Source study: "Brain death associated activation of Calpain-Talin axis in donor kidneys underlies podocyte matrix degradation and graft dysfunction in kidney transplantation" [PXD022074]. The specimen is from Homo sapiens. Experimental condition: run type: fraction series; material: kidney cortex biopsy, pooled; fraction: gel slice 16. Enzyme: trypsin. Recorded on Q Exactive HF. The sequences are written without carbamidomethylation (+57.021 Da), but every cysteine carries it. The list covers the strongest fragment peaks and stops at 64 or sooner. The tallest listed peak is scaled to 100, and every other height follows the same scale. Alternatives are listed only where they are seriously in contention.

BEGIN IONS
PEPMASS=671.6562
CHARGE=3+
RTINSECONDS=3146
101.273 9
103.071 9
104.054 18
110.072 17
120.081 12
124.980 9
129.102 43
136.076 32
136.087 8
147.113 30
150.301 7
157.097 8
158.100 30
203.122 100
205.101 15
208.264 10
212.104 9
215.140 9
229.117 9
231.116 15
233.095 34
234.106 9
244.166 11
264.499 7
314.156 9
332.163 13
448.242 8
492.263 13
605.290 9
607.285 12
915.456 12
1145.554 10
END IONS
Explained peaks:
203.122 → a2
129.102 → y1-H2O
233.095 → internal TM
147.113 → y1
104.054 → immonium M
231.116 → b2
205.101 → internal TM-CO
332.163 → b3
492.263 → y4
607.285 → y5
229.117 → internal VE
605.290 → y10++
314.156 → b3-H2O
Shortlist:
  MVTMVEIDQM[Oxidation]VIDGCKK (confidence 85%)
  something unlisted (confidence 15%)
Monoisotopic mass: 2011.9451 Da
Mass error: +0.8 ppm
Share of listed intensity explained: 59%
Bond coverage: 6 of 16
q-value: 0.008
Source protein: Spermine synthase (SMS, P52788)
Neutral mass: 2011.947 Da
Order not fixed by the main ion series: M1-V2, M4-I7, D8-I12, G14-K16